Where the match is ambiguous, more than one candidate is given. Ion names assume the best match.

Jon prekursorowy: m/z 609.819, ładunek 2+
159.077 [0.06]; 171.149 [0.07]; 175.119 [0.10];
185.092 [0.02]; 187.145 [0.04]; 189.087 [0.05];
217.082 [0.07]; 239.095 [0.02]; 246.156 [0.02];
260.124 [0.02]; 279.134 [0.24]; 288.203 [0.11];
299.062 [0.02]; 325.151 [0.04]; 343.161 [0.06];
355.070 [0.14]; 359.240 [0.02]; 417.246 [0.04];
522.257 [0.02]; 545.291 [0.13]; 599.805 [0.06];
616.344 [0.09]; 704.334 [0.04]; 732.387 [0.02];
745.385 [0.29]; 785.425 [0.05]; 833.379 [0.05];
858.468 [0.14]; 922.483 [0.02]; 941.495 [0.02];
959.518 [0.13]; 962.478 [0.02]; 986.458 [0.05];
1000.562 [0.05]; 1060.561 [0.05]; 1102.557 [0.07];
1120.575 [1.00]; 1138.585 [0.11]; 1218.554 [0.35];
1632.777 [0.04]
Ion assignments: 745.385 [y(6)]; 858.468 [y(7)]; 959.518 [y(8)]; 175.119 [y(1)]; 616.344 [y(5)]; 343.161 [b(4)-H2O]; 159.077 [b(2)]; 1060.561 [y(9)]; 260.124 [b(3)]; 246.156 [y(2)]; 359.240 [y(3)]
Ranking:
#1 SATTLEQEIAR - 99%
Molecular formula: C50H87N15O20; Matched intensity: 25%; Bond coverage: 8 of 10; Protein's organism: Mus musculus; Neutral mass: 1217.623 Da

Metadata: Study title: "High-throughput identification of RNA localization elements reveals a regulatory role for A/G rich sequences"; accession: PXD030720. The sample originates from Mus musculus. Sample details: material: RNA pull-down eluate from differentiated neuronal cell lysate; extract: desthiobiotinylated RNA affinity purification. The enzyme used for digestion was trypsin. Spectrometer: Q Exactive HF. Processing: isotope clusters collapsed and converted to charge 1; other peaks left as measured.